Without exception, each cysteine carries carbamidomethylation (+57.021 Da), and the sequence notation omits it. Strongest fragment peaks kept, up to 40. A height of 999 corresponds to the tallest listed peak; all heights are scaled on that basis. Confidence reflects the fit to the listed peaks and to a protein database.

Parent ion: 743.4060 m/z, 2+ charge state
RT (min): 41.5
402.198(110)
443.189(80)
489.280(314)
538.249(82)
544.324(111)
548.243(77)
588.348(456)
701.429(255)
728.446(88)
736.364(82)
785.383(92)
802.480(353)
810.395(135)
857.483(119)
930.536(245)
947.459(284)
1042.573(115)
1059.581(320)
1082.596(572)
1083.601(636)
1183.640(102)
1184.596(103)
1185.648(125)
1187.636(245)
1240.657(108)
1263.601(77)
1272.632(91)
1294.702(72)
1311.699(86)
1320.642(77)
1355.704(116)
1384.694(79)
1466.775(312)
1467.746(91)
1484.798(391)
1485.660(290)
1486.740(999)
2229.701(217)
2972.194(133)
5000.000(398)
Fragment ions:
489.28 y4
588.35 y5 +V
701.43 y6 +I
802.48 y7 +T
930.54 y8 +Q
1059.58 y9 +E
1187.64 y10 +Q
785.38 b7
1311.70 b12
1042.57 y9-17
1240.66 y11-18
1355.70 y12-17
443.19 internal NAQE
Peptide matches:
#1 INAQEQTIVSLNR (99%)
Elemental formula: C62H108N20O22; Mass error: +1.8 ppm; Bonds covered: 8 of 12; Precursor neutral mass: 1484.797 Da
Probable second peptide in the scan: TAQTPQEAIQQLR, charge 2, m/z 742.40; its peaks: b4 402.20, y4 544.32, y6 728.45, y7 857.48, y9 1082.60, y10 1183.64

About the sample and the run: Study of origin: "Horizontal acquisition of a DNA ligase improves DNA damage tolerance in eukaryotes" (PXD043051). Taxonomy: Adineta vaga. Sample details: material: whole animal soluble protein extract. The proteins underwent trypsin digestion. The instrument in this experiment was timsTOF Pro.